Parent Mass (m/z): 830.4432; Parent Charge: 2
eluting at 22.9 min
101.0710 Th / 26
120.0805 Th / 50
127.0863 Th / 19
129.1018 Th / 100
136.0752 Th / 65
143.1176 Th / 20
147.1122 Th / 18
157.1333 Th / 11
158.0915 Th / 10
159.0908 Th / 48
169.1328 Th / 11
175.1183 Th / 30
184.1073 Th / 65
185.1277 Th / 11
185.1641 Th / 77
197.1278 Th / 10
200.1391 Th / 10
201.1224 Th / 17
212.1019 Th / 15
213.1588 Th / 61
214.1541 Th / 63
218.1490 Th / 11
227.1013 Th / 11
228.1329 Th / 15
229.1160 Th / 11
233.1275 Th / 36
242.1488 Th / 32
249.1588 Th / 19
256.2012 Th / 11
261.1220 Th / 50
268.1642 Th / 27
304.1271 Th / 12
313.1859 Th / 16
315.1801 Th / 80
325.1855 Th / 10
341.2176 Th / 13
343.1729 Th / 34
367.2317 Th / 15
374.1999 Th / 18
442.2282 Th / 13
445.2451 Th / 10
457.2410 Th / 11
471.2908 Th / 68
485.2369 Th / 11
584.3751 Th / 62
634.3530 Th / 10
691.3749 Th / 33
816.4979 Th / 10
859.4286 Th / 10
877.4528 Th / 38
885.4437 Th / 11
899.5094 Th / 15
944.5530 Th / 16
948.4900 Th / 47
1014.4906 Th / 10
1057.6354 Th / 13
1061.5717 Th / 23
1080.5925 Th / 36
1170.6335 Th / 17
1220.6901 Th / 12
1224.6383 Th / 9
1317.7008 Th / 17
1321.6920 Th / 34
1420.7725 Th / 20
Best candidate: (cam)-VWFGDVSEVPLGVAK (less likely, 35%)
Precursor neutral mass: 1658.872 Da
Explained peaks: [(129.1018, "a1"), (315.1801, "a2"), (584.3751, "y6"), (120.0805, "imm. F"), (159.0908, "imm. W"), (343.1729, "b2"), (268.1642, "PLG internal"), (147.1122, "y1"), (1170.6335, "y12"), (201.1224, "y2-NH3"), (1317.7008, "y13"), (228.1329, "GVA internal"), (899.5094, "y9"), (367.2317, "VPLG internal"), (341.2176, "LGVA internal"), (218.1490, "y2"), (200.1391, "y2-H2O")]

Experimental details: Proteins were proteolysed with trypsin. How were the spectra acquired? On Q Exactive HF, using HCD.